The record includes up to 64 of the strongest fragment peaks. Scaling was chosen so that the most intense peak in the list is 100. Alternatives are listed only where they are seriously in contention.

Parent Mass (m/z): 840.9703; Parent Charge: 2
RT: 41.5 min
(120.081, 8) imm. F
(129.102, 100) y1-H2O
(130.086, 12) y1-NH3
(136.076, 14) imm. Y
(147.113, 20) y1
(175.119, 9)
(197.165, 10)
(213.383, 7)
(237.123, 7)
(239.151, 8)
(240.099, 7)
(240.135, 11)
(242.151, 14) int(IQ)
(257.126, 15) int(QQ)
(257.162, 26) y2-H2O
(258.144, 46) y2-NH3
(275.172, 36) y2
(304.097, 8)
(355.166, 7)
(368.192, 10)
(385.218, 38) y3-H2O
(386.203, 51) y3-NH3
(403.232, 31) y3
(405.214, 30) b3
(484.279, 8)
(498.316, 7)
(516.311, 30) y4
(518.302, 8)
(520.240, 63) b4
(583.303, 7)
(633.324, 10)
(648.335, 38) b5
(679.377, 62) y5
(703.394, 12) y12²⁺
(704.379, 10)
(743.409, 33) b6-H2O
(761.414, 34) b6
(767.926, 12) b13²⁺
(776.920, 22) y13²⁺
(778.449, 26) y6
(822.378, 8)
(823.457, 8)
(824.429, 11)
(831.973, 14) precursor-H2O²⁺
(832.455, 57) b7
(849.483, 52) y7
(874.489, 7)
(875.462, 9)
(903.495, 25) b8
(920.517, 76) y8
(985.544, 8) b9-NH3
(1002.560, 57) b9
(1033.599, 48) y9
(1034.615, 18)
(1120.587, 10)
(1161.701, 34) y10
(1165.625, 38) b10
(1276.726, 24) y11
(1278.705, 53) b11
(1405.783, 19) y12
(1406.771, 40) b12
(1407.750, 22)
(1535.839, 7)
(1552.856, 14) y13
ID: KFEDKLAAVYIQQK
Confidence: high
Molecular formula: C78H125N19O22
Mass error: +0.8 ppm
Neutral mass: 1679.926 Da

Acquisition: The origin of the sample is Maribacter sp. MAR_2009_72. The study asks how particle-associated Maribacter strains degrade laminarin without a canonical polysaccharide utilization locus. Maribacter sp. MAR_2009_72 was grown on limiting casamino acids alone or with added laminarin, glucose or galactose, in triplicate cultures, and whole-cell proteomes were compared. Conditions of this sample: strain: MAR_2009_72 (DSM 29384); material: cells; medium: HaHa_100V with 0.3 g/L casamino acids; treatment: galactose; dose: 2 g/L; time: harvest at OD600 0.25. Digested with trypsin. Setup: Q Exactive HF, HCD.